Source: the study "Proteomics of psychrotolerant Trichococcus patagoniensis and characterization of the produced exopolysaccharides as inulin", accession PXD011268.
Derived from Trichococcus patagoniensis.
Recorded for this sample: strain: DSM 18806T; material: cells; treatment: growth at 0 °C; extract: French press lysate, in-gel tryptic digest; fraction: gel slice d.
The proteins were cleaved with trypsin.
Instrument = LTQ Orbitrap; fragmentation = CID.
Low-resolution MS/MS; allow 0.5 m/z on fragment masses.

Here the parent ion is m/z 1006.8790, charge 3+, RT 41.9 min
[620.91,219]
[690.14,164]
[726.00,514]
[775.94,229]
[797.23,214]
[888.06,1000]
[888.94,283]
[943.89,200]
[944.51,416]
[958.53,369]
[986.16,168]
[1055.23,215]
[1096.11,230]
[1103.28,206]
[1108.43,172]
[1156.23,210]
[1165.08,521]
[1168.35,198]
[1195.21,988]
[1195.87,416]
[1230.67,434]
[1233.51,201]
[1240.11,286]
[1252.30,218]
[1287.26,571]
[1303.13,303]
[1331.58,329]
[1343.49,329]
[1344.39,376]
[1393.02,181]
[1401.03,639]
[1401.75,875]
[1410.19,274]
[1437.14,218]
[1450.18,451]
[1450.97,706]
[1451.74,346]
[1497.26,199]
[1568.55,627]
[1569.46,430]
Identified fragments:
690.14	y6
620.91	y11 2+
1450.97	y13 +PI
726.00	y13 2+
1096.11	y21 2+
1195.21	y23 2+ +PT
1252.30	y24 2+ +N
1303.13	y25 2+ +T
1410.19	y27 2+ +SQ
1108.43	b22 2+
1165.08	b23 2+ +I
1230.67	b24 2+ +M
1287.26	b25 2+ +L
1343.49	b26 2+ +I
1401.03	b27 2+ +D
775.94	b16-H2O 2+
1156.23	b23-H2O 2+
797.23	y15 2+ or y23 3+
958.53	b19 2+ or b28 3+
1437.14	b28 2+ or y28-H2O 2+
Potential peptides:
* KASQTNPTGGILEEAAPIHVSNIMLIDAK (0.99)
PTMs: none
Theoretical neutral mass: 3017.5856 Da
Error: +9.8 ppm
Matched intensity: 50%
Backbone bonds with an ion: 13 of 28
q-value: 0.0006
Protein: Large ribosomal subunit protein uL24 (rplX, A0A2T5IP82)
Protein's organism: Trichococcus patagoniensis